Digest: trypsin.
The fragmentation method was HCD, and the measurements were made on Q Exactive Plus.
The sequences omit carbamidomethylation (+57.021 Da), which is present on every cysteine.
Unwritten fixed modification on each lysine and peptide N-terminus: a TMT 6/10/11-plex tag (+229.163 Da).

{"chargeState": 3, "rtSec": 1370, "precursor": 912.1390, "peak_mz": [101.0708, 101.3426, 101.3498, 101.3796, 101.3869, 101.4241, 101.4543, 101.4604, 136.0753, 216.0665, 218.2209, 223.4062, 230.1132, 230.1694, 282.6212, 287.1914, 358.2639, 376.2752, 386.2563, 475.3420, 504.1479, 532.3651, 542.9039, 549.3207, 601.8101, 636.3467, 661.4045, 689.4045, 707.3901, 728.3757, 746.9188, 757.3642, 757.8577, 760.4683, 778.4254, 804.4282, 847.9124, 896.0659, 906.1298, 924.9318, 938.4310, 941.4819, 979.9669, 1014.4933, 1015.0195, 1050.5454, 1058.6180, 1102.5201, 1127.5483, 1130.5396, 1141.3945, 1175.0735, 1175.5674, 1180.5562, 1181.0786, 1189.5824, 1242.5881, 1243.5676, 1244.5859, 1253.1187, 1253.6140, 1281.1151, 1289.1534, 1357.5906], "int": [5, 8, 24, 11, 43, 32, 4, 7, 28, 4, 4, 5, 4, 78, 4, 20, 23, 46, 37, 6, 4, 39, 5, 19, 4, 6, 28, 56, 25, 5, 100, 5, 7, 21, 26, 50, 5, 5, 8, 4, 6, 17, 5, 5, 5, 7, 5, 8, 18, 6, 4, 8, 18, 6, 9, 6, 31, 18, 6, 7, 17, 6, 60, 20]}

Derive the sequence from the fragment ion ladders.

Charge 3+ and m/z 912.1390 put the neutral mass of the precursor at 2733.395 Da.

For the y series, read from the C-terminus and start from water plus a proton (19.018):
y1 376.2752: +357.2574 = K(+229.16)
y2 475.3420: +99.0668 = V
y3 532.3651: +57.0231 = G
y4 661.4045: +129.0394 = E
y5 760.4683: +99.0638 = V
y? 1058.6180: +298.1497 = a stretch that the mass alone does not identify
The gap from the last y ion to the whole peptide (MH+) is 1675.78, which corresponds to a stretch that the mass alone does not identify

Reading from the N-terminal end, the b series starts at a proton (1.007):
b1 287.1914: +286.1841 = G with the terminal +229.16
b2 386.2563: +99.0649 = V
b3 549.3207: +163.0644 = Y
b4 636.3467: +87.0260 = S
b5 707.3901: +71.0434 = A
b6 778.4254: +71.0353 = A
b7 941.4819: +163.0565 = Y
b? 1127.5483: +186.0664 = maybe W, or A + D, or E + G; order not shown
b? 1242.5881: +115.0398 = D

From b 1242.5881, y 1058.6180 and the neutral mass: 434.20 = a stretch that the mass alone does not identify

So far the sequence reads GVYSAAY(186.0664 Da)D(434.20 Da)(298.1497 Da)VEGVK, with masses in place of the unread parts.

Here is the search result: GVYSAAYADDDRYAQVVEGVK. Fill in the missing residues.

The gap of 186.0664 is AD, calculated 186.064.
The gap of 434.20 is DRY, calculated 434.191.
The gap of 298.1497 is AQV, calculated 298.164.
Peptide mass: 2733.402 Da (calculated).

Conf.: 99%
Ion assignments:
376.28,y(1)
475.34,y(2)
532.37,y(3)
661.40,y(4)
760.47,y(5)
1058.62,y(8)
689.40,y(10)++
746.92,y(11)++
804.43,y(12)++
1014.49,y(16)++
1175.07,y(19)++
287.19,b(1)
386.26,b(2)
549.32,b(3)
636.35,b(4)
707.39,b(5)
778.43,b(6)
941.48,b(7)
1127.55,b(9)
1242.59,b(10)
1357.59,b(11)
757.36,b(12)++
938.43,b(15)++
1130.54,b(19)++
358.26,a(2)
906.13,precursor-H2O+++
230.11,SAA internal
101.07,imm Q
136.08,imm Y
230.17,whole tag
1175.57,y(19)++ iso1